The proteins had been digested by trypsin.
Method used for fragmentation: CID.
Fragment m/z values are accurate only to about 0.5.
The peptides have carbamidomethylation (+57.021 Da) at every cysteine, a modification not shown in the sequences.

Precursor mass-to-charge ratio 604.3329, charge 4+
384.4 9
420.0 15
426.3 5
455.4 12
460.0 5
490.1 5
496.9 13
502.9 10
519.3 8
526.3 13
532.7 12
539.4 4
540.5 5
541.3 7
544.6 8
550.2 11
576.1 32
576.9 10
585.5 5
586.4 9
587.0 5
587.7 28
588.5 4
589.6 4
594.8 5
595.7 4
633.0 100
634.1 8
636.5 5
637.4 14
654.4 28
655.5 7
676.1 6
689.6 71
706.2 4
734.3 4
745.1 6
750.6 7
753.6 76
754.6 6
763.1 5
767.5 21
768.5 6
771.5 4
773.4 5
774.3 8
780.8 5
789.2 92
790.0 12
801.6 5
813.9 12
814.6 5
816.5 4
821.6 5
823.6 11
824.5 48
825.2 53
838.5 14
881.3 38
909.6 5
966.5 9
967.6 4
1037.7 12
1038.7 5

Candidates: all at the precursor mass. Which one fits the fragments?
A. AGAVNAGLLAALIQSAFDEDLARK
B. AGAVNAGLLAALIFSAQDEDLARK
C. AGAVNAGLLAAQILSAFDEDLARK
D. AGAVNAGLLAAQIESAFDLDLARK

C - AGAVNAGLLAAQILSAFDEDLARK.

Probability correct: 0.99
What each peak is: y14(2+) = 789.2; y13(2+) = 753.6; y12(2+) = 689.6; y15(2+) = 824.5; y16(2+) = 881.3; b13(2+) = 576.1; b8 = 654.4; b9 = 767.5; b10(2+) = 420.0; b8-NH3 = 637.4; b10 = 838.5; b12 = 1037.7; y9(2+) = 532.7; y15(3+) = 550.2; y13(3+) = 502.9; y18(2+) = 966.5; b12(2+) = 519.3; b9-NH3 = 750.6; b7 = 541.3; b8 iso1 = 655.5; b15(2+) = 676.1; b9 iso1 = 768.5; b10-NH3 = 821.6; b11 = 909.6; b12 iso1 = 1038.7